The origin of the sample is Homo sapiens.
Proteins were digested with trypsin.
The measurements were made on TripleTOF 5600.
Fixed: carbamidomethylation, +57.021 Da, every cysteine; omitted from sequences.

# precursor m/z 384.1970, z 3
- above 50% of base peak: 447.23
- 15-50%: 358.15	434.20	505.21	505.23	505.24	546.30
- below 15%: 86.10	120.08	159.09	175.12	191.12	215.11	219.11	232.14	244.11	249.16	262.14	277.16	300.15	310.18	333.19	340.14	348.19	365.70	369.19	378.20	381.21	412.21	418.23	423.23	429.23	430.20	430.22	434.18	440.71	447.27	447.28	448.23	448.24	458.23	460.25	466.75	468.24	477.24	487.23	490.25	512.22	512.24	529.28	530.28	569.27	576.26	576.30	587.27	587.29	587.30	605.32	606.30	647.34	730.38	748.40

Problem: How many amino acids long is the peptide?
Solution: 11 residues.

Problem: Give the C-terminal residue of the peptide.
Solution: Arginine (R).

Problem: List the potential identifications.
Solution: {"AFSPTTVNTGR": "99%"}

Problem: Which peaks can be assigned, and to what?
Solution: 120.08 Imm-F; 175.12 y1; 191.12 a2; 215.11 y2-NH3; 219.11 b2; 232.14 y2; 300.15 int PTT; 333.19 y3; 365.70 y7-H2O^2+; 378.20 p-H2O^3+; 423.23 y8^2+; 429.23 y4-H2O; 430.20 y4-NH3; 447.23 y4; 458.23 y9-NH3^2+; 529.28 y5-NH3; 546.30 y5; 587.29 b6-H2O; 647.34 y6; 730.38 y7-H2O; 748.40 y7

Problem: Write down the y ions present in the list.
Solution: y1, y2, y3, y4, y5, y6, y7 and y8.

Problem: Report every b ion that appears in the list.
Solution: b2.

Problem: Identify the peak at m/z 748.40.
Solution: What appears at m/z 748.40 is y7, namely the last 7 residues (TTVNTGR), charge 1+.

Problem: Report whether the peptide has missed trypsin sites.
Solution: The peptide contains none.